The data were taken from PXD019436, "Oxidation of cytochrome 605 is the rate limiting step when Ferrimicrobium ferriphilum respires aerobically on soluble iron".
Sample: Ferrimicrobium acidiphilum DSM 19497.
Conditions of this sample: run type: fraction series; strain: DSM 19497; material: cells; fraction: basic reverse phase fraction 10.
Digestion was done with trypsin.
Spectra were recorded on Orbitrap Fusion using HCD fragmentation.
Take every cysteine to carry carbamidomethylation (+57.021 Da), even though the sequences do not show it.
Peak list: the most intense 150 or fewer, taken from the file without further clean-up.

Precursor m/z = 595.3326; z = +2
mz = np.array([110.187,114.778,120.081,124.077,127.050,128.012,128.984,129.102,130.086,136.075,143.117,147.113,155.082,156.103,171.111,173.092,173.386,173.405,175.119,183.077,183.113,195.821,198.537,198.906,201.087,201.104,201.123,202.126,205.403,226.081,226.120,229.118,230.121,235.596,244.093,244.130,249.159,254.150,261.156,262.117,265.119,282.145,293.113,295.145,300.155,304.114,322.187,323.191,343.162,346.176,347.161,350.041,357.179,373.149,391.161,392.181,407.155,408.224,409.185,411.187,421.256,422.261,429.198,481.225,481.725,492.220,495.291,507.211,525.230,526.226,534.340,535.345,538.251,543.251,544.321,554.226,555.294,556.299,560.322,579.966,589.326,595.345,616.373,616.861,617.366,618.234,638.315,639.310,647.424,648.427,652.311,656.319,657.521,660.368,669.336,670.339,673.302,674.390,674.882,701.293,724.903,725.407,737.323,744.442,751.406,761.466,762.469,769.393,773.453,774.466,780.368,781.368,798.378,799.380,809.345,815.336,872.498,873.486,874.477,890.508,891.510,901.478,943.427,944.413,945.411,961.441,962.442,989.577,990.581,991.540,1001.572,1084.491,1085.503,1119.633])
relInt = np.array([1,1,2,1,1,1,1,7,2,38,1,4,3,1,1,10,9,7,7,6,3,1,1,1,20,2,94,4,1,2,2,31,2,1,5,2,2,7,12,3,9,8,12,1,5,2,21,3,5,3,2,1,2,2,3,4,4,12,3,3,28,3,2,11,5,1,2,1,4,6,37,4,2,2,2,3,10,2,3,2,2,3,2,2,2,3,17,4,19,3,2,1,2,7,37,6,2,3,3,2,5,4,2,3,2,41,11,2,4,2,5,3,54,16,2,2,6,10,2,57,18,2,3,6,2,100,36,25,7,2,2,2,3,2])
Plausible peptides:
1. EAVQ(+0.98)NLLVFR [very high]
Modified residues: deamidation on Q4; Calculated mass: 1188.6503 Da; Precursor error: +0.3 ppm; Intensity explained: 35%; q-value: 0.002; Organism: Ferrimicrobium acidiphilum; Residues whose order the peaks leave open: E1-A2
Ion assignments: immonium F = 120.081; a2 = 173.092; y1 = 175.119; b2-H2O = 183.077; b2 = 201.087; b3-H2O = 282.145; b3 = 300.155; y2 = 322.187; y2 13C = 323.191; VQ(+0.98)N internal = 343.162; Q(+0.98)NL internal = 357.179; b4-H2O = 411.187; y3 = 421.256; y3 13C = 422.261; b4 = 429.198; y8++ = 495.291; b5-H2O = 525.230; y4 = 534.340; y4 13C = 535.345; b6-H2O = 638.315; y5 = 647.424; y5 13C = 648.427; b6 = 656.319; y6-NH3 = 744.442; b7-H2O = 751.406; y6 = 761.466; y6 13C = 762.469; y7-NH3 = 873.486; y7 = 890.508; y7 13C = 891.510; y8 = 989.577; y8 13C = 990.581